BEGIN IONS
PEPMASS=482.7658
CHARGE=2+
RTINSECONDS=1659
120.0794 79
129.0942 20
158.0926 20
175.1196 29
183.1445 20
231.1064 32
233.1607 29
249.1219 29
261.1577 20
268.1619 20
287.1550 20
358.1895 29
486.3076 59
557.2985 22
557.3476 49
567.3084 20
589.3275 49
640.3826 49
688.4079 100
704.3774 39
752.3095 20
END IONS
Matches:
- IFM(ox)APLTR (98%)
Elemental formula: C44H73N11O11S
Error: -4.3 ppm
Share of listed intensity explained: 50%
Bonds covered: 4 of 7
Species: Escherichia coli
Fragment assignments: 120.0794 immonium F; 486.3076 y_4; 557.3476 y_5; 640.3826 y_6-CH4SO; 704.3774 y_6; 175.1196 y_1; 233.1607 a_2; 158.0926 y_1-NH3; 261.1577 b_2

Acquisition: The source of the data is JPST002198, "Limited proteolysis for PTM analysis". The peptides come from proteins digested with trypsin. Spectra were acquired on TripleTOF 5600.